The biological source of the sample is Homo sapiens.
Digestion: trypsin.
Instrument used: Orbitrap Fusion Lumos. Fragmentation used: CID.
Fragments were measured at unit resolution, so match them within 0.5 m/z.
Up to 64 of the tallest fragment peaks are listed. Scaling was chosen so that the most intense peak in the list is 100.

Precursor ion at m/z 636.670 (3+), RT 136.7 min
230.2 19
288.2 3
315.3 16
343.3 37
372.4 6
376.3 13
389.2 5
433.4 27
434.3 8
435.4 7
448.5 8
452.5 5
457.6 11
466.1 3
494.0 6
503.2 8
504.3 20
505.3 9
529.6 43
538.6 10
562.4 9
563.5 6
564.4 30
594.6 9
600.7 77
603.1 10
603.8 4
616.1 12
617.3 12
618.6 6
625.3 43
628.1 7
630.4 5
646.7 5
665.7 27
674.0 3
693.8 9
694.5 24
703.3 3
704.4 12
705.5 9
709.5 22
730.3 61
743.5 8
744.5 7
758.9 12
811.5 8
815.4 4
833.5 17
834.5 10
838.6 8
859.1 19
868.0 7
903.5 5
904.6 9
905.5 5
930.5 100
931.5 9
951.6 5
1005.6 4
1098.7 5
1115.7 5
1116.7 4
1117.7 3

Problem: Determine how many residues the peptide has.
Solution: Residue count: 15.

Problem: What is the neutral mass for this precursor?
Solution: 1906.988 Da = 3 × (m/z − 1.00728).

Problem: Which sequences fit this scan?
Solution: [TMT6plex]-DTIALC[Carbamidomethyl]TAESIDTLR
Confidence in the match: 99%

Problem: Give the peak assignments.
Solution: 288.2 (y2) | 389.2 (y3) | 504.3 (y4) | 505.3 (y4 iso1) | 529.6 (b8-H2O²⁺) | 538.6 (b8²⁺) | 603.1 (b9²⁺) | 630.4 (b4) | 693.8 (b11-H2O²⁺) | 704.4 (y6) | 743.5 (b5) | 815.4 (y7-H2O) | 833.5 (y7) | 834.5 (y7 iso1) | 903.5 (b6) | 904.6 (y8) | 905.5 (y8 iso1) | 1005.6 (y9)

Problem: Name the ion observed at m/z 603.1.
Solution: The ion b9²⁺ gives the peak at m/z 603.1; it corresponds to the first 9 residues (DTIALCTAE), charge 2+.

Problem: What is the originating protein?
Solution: Phospholipid-transporting ATPase IG (ATP11C, Q8NB49), residues 195 to 209.

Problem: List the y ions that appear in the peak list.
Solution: y2, y3, y4, y6, y7, y8 and y9.